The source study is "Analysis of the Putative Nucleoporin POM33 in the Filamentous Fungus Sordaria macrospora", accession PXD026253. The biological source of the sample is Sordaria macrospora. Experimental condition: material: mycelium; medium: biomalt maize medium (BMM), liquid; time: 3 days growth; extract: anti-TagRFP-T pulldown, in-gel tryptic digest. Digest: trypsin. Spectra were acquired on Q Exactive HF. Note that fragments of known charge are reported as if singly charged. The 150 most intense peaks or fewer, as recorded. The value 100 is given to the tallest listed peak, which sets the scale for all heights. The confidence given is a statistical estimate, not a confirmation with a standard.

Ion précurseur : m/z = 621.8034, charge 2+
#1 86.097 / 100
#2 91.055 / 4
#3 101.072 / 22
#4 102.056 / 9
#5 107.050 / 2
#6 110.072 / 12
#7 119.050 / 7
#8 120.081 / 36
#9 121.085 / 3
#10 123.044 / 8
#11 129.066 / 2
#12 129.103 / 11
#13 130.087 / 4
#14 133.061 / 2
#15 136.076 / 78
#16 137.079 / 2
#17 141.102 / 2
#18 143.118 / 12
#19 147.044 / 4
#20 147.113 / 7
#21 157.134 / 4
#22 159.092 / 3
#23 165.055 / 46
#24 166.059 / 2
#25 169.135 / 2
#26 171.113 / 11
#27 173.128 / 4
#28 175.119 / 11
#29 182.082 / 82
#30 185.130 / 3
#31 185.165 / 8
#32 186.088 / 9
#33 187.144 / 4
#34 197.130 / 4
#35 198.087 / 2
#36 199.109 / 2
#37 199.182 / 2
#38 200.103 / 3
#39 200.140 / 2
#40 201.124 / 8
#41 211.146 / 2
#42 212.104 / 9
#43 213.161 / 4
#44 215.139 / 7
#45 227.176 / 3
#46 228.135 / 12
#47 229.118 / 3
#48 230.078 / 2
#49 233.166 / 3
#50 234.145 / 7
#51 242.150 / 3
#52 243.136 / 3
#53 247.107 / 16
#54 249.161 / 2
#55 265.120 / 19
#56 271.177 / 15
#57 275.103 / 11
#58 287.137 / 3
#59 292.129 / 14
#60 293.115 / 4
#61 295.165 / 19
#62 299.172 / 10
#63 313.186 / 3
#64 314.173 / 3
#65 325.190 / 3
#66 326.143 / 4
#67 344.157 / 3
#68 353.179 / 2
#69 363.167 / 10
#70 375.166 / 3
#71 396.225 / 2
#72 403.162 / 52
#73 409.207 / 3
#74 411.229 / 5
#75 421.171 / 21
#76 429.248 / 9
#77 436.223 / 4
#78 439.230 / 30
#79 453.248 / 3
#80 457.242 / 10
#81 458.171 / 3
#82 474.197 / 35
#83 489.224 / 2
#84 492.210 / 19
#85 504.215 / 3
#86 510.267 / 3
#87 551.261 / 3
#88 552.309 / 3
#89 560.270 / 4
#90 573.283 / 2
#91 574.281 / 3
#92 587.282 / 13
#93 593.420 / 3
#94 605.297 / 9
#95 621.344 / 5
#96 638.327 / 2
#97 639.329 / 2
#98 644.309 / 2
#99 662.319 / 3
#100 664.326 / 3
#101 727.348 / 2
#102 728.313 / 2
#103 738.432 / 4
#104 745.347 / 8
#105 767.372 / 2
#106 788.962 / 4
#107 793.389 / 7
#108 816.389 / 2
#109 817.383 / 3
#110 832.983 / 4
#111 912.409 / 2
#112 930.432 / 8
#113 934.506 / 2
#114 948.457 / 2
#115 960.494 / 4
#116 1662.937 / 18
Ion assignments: 182.08 -> y1 +Y; 295.17 -> y2 +L; 409.21 -> y4 +GG; 638.33 -> y7 +GTA; 293.12 -> b2 +EY; 421.17 -> b3 +Q; 492.21 -> b4 +A; 605.30 -> b5 +L; 662.32 -> b6 +G; 948.46 -> b10; 275.10 -> b2-H2O; 403.16 -> b3-H2O; 474.20 -> b4-H2O; 587.28 -> b5-H2O; 644.31 -> b6-H2O; 745.35 -> b7-H2O; 816.39 -> b8-H2O; 817.38 -> b8-NH3; 930.43 -> b10-H2O; 102.06 -> a1; 265.12 -> a2; 129.07 -> AG internal; 143.12 -> LG-CO internal; 157.13 -> AL-CO internal; 171.11 -> LG internal; 185.13 -> AL internal; 186.09 -> AGG internal; 200.10 -> QA internal; 228.14 -> GGL internal; 242.15 -> ALG internal; 287.14 -> GTAG internal; 292.13 -> YQ internal; 299.17 -> AGGL internal; 313.19 -> QAL internal; 363.17 -> YQA internal; 86.10 -> imm L/I; 101.07 -> imm Q; 136.08 -> imm Y; 137.08 -> imm Y+i
Peptide: EYQALGTAGGLY, very strong
PTMs: none
Elemental formula: C56H83N13O19
Precursor mass error: -0.5 ppm
Explained intensity: 58%
Cleavages seen: 8 of 11
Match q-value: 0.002
Protein match: Mannose-1-phosphate guanyltransferase (SMACR_06963, A0A8S8ZJ48)
Position in protein: 102-113
Species: Sordaria macrospora